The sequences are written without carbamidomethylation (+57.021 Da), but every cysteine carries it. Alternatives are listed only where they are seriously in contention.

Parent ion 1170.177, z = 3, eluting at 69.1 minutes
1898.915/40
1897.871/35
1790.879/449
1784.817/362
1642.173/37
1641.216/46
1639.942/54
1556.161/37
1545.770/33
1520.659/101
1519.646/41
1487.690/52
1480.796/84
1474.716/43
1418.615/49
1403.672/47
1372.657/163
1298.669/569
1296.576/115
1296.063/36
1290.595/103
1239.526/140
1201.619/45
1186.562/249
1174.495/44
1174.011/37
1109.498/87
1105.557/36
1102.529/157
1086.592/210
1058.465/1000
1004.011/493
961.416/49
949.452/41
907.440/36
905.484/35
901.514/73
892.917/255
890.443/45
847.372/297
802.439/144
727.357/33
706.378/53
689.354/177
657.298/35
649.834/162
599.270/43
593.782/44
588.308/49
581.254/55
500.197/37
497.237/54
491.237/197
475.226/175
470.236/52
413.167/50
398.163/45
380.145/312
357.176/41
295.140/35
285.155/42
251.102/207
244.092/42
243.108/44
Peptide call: NIGNAGFN(+0.98)EIMECCLPAEDSVKPNPGSDMNAR
Certainty: tentative
Other candidates: NIGNAGFNEIMECCLPAEDSVKPNPGSDMNAR via the M+1 peak, speculative; NIGN(+0.98)AGFNEIMECCLPAEDSVKPNPGSDMNAR, speculative
Measured neutral mass: 3507.509 Da
Peak identities, assuming the first:
1898.915/40 "?"
1897.871/35 "?"
1790.879/449 "?"
1784.817/362 "y17"
1642.173/37 "?"
1641.216/46 "y30²⁺"
1639.942/54 "?"
1556.161/37 "?"
1545.770/33 "?"
1520.659/101 "?"
1519.646/41 "?"
1487.690/52 "y14"
1480.796/84 "?"
1474.716/43 "?"
1418.615/49 "?"
1403.672/47 "?"
1372.657/163 "y13"
1298.669/569 "?"
1296.576/115 "?"
1296.063/36 "y23²⁺"
1290.595/103 "?"
1239.526/140 "y22²⁺"
1201.619/45 "?"
1186.562/249 "y11"
1174.495/44 "?"
1174.011/37 "y21²⁺"
1109.498/87 "y20²⁺"
1105.557/36 "?"
1102.529/157 "?"
1086.592/210 "?"
1058.465/1000 "y10"
1004.011/493 "?"
961.416/49 "y9"
949.452/41 "y18²⁺"
907.440/36 "?"
905.484/35 "?"
901.514/73 "?"
892.917/255 "y17²⁺"
890.443/45 "?"
847.372/297 "y8"
802.439/144 "?"
727.357/33 "?"
706.378/53 "?"
689.354/177 "?"
657.298/35 "b7-NH3"
649.834/162 "?"
599.270/43 "?"
593.782/44 "y11²⁺"
588.308/49 "?"
581.254/55 "?"
500.197/37 "internal PAEDS"
497.237/54 "?"
491.237/197 "y4"
475.226/175 "?"
470.236/52 "b5"
413.167/50 "internal PAED"
398.163/45 "?"
380.145/312 "?"
357.176/41 "?"
295.140/35 "?"
285.155/42 "b3"
251.102/207 "?"
244.092/42 "?"
243.108/44 "internal GNA"

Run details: Species of origin: Homo sapiens. Sample conditions: clinical group: rheumatoid arthritis; material: CD56+ NK cells; treatment: tocilizumab; time: 4 months; method: LC-MS/MS Q Exactive. For digestion, trypsin was used. Fragmented using HCD.